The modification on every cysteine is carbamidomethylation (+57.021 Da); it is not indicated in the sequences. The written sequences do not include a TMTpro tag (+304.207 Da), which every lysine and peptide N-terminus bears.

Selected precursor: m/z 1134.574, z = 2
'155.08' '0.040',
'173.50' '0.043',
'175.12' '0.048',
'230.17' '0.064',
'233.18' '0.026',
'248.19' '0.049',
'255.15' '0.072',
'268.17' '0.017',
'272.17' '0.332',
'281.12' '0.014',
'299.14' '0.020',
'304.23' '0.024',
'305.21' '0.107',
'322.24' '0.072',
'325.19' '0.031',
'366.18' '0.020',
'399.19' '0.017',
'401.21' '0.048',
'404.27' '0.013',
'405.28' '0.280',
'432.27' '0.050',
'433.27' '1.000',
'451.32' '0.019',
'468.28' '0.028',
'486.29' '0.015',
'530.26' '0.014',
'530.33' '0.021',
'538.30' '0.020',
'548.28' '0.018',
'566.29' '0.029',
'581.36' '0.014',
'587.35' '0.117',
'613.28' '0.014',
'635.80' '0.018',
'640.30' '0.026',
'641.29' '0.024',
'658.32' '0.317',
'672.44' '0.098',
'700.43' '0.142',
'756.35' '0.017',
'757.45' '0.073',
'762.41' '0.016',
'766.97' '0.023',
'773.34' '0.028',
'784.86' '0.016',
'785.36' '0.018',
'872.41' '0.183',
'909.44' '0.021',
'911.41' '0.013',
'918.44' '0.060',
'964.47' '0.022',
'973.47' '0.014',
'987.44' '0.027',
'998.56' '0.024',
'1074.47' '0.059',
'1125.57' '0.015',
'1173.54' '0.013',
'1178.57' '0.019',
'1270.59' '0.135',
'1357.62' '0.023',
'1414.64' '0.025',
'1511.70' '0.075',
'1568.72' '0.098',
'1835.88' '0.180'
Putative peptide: QPGIGPGSPVSDVDQEEPR, 99%
Modifications: only the fixed ones
Molecular formula: C90[13C]7H155N25[15N]2O35
Monoisotopic mass: 2267.1354 Da
Intensity explained: 86%
Cleavages seen: 18 of 18
Measured neutral mass: 2267.133 Da
Assigned peaks: 175.12 [y1], 272.17 [y2], 401.21 [y3], 530.26 [y4], 658.32 [y5], 773.34 [y6], 872.41 [y7], 987.44 [y8], 1074.47 [y9], 1173.54 [y10], 1270.59 [y11], 635.80 [y11 2+], 1357.62 [y12], 1414.64 [y13], 1511.70 [y14], 756.35 [y14 2+], 1568.72 [y15], 784.86 [y15 2+], 1835.88 [y18], 918.44 [y18 2+], 433.27 [b1], 530.33 [b2], 587.35 [b3], 700.43 [b4], 757.45 [b5], 998.56 [b8], 255.15 [y2-NH3], 640.30 [y5-H2O], 641.29 [y5-NH3], 909.44 [y18-H2O 2+], 405.28 [a1], 672.44 [a4], 1125.57 [precursor-H2O 2+], 155.08 [internal PG], 268.17 [internal PGI], 299.14 [internal GPGS], 325.19 [internal PGIG], 399.19 [internal PVSD], 613.28 [internal PVSDVD], 305.21 [tag ion], 785.36 [y15 2+ iso1]

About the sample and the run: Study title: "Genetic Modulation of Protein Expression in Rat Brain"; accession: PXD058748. The specimen is from Rattus norvegicus. The protein sample was treated with trypsin for digestion. The mass spectrometer used was Orbitrap Fusion, with HCD as the fragmentation method.